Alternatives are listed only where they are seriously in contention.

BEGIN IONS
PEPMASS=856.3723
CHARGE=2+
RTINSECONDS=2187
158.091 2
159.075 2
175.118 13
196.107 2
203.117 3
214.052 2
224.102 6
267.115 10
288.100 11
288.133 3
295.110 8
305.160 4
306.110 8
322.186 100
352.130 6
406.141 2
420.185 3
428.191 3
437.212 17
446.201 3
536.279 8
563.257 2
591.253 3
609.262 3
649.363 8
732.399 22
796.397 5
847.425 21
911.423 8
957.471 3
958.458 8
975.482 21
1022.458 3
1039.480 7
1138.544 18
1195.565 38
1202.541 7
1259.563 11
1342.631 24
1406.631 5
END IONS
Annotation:
175.118: y1 +R
322.186: y2 +F
437.212: y3 +D
536.279: y4 +V
649.363: y5 +I
796.397: y6 +M(+15.99)
911.423: y7 +D
1039.480: y8 +Q
1202.541: y9 +Y
1259.563: y10 +G
1406.631: y11 +F
159.075: b2 +GT
306.110: b3 +M(+15.99)
158.091: y1-NH3
305.160: y2-NH3
420.185: y3-NH3
732.399: y6-CH4SO
847.425: y7-CH4SO
975.482: y8-CH4SO
1022.458: y8-NH3
1138.544: y9-CH4SO
1195.565: y10-CH4SO
1342.631: y11-CH4SO
288.100: b3-H2O
446.201: b5-CH4SO
609.262: b6-CH4SO
267.115: int. M(+15.99)F-CO
295.110: int. M(+15.99)F
352.130: int. M(+15.99)FG
Likeliest peptide: GTM(+15.99)FGYQDM(+15.99)IVDFR [high]
Modifications: oxidation on M3 and oxidation on M9 | Precursor error: -4.7 ppm | Bonds covered: 12 of 13 | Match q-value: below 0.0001 | Source protein: 3-deoxy-8-phosphooctulonate synthase (Fjoh_3513, A5FE37) | Neutral mass: 1710.730 Da

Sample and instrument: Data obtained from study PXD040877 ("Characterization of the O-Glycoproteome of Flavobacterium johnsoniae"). Taxonomy: Flavobacterium johnsoniae UW101. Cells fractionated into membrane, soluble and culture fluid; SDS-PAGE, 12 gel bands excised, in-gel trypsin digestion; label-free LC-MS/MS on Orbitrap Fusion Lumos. The sample: strain: UW101; material: soluble fraction; extract: SDS-PAGE gel bands, trypsin digest. Peptides were generated by digestion with trypsin. For these measurements the instrument was Orbitrap Fusion Lumos.